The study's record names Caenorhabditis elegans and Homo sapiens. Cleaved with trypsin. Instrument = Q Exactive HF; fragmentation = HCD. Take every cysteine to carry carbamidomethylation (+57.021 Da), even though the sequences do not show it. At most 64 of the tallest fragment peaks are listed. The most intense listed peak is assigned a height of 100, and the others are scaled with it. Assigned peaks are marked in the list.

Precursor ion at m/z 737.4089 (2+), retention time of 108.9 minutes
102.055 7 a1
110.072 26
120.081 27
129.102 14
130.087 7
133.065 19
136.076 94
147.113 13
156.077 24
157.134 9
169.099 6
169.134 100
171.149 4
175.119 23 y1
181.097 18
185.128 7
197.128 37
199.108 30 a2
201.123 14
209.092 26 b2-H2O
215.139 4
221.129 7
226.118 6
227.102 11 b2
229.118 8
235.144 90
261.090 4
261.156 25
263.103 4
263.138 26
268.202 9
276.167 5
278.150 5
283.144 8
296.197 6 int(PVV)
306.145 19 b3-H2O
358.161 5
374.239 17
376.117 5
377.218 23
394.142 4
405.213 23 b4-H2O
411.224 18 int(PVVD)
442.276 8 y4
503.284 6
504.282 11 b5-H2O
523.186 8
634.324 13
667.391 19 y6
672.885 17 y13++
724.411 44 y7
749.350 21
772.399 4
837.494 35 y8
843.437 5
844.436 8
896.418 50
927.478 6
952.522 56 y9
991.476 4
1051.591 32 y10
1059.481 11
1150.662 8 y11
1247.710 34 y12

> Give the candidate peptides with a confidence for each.
EPPVVDLGPQGPIR
Confidence: confident, 99%